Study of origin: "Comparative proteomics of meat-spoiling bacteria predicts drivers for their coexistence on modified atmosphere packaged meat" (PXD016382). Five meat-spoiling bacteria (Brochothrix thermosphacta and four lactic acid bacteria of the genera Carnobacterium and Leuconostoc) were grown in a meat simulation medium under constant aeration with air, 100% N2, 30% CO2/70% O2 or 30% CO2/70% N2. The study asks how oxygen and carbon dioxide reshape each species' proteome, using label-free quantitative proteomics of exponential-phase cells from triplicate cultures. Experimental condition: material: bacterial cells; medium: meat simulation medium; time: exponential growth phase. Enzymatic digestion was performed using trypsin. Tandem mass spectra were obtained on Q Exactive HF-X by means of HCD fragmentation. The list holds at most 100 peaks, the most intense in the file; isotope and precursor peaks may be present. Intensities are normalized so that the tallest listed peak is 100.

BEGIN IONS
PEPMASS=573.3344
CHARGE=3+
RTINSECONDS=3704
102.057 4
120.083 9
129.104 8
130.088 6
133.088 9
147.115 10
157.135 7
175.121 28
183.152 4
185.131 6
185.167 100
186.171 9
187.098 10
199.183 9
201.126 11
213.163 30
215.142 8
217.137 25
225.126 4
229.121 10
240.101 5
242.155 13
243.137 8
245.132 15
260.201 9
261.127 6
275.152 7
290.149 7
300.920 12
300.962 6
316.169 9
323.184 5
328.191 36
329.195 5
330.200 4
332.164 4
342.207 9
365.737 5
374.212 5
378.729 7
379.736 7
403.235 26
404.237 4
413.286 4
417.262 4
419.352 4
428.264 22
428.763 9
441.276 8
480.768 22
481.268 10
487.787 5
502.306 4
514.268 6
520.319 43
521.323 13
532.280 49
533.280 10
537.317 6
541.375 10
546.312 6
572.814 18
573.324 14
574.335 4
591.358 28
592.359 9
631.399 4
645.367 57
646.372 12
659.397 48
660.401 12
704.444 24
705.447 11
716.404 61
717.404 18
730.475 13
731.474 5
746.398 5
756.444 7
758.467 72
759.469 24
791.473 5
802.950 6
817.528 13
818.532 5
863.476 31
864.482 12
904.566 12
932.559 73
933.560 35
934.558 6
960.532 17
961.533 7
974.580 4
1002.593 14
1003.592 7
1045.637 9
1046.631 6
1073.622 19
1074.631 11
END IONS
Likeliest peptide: IFRIEVPFALELDR [0.99]
Modifications: none | Molecular formula: C81H128N20O21 | Calculated mass: 1716.9563 Da | Mass error: +14.6 ppm | Share of listed intensity explained: 47% | Cleavages seen: 11 of 13 | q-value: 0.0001
Annotation: imm E 102.057; imm F 120.083; y1 175.121; y2 290.149; int(PFA) 316.169; y5^2+ 323.184; int(IEV) 342.207; y3 403.235; y3 isotope 404.237; b3 417.262; b7^2+ 428.264; b7^2+ isotope 428.763; y8^2+ 480.768; y8^2+ isotope 481.268; y4-H2O 514.268; y4 532.280; y4 isotope 533.280; b9^2+ 537.317; int(FRIE) 546.312; a5 631.399; y5 645.367; y5 isotope 646.372; b5 659.397; b5 isotope 660.401; y6 716.404; y6 isotope 717.404; a6 730.475; a6 isotope 731.474; b6 758.467; b6 isotope 759.469; y13^2+ 802.950; y7 863.476; y7 isotope 864.482; y8 960.532; y8 isotope 961.533; b8 1002.593; b8 isotope 1003.592; b9 1073.622; b9 isotope 1074.631
Likely also present: VIDLLAPYLK, charge 2, m/z 572.86; its peaks: y1 147.115; b2 213.163; y2 260.201; b3 328.191; b4 441.276; y4 520.319; y5 591.358; y6 704.444; y7 817.528; y8 932.559; y9 1045.637